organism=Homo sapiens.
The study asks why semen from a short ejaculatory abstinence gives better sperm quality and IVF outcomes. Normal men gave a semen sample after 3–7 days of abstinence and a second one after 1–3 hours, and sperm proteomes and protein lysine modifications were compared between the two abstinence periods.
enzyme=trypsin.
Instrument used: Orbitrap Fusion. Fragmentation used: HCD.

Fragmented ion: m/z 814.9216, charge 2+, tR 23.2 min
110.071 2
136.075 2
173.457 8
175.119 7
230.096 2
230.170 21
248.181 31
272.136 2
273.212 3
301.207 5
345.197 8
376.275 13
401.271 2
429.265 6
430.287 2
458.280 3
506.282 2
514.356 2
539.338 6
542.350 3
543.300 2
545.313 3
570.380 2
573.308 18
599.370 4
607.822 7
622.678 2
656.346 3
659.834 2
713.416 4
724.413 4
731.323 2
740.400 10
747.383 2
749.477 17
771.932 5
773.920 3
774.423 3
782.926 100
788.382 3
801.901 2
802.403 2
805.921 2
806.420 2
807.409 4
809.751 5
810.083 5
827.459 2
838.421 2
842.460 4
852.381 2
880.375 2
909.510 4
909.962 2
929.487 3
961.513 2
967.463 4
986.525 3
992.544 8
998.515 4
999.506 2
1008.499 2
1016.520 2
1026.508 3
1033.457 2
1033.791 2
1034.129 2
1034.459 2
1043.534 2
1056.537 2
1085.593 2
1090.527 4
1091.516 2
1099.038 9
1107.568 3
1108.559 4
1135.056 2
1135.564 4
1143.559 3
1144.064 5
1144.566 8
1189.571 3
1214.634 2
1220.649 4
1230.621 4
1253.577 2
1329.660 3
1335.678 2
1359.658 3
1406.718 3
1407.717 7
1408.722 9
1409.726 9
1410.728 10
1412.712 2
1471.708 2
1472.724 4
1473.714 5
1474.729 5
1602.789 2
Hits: {"[TMT6plex]-DLDM[Oxidation]C[Carbamidomethyl]PLYK[TMT6plex]": "highly likely, 90%"}
Calculated monoisotopic mass: 1627.8355 Da | Share of listed intensity explained: 44% | Protein: Inactive serine protease 54 (PRSS54, Q6PEW0) | Protein positions: 191-199
Peak annotations: imm(Y) = 136.075, tag ion = 230.170, b1 = 345.197, y1 = 376.275, a2 = 430.287, b2 = 458.280, y2 = 539.338, a3 = 545.313, b3 = 573.308, b4-64 = 656.346, y4 = 749.477, prec-64^2 = 782.926, prec-18^2 = 805.921, prec-18^2 M+1 = 806.420, a5 = 852.381, b5 = 880.375, y5 = 909.510, y6-64 = 992.544, b7-64 = 1026.508, y6 = 1056.537, y7-64 = 1107.568, b8-64 = 1189.571, y8-64 = 1220.649, b8 = 1253.577